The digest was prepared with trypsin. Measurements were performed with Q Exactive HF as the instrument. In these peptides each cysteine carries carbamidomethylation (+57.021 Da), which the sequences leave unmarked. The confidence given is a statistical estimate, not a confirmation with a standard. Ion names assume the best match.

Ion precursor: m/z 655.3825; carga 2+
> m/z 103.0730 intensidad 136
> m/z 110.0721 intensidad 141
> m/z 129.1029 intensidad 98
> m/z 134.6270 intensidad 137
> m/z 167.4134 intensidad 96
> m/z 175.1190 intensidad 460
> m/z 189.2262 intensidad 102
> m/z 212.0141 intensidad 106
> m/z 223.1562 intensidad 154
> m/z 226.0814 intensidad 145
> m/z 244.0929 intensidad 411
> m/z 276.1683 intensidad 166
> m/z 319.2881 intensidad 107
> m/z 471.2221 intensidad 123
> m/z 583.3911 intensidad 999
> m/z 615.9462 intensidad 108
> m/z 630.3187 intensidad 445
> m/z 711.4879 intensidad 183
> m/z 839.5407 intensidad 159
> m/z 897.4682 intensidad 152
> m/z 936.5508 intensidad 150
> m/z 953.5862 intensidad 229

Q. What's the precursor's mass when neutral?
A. The expression (m/z − 1.00728) × 2 evaluates to 1308.750 Da.

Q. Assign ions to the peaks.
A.
- 175.12: y(1)
- 583.39: y(5)
- 711.49: y(6)
- 839.54: y(7)
- 953.59: y(8)
- 244.09: b(2)
- 471.22: b(4)
- 936.55: y(8)-NH3
- 226.08: b(2)-H2O

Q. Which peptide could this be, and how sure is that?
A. ENINQKPVVLR (prob. 99%)

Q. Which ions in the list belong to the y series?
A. y1, y5, y6, y7 and y8.

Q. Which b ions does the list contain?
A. b2 and b4.

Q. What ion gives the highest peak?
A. You are looking at y(5) at m/z 583.3911, which corresponds to the last 5 residues (PVVLR), charge 1+.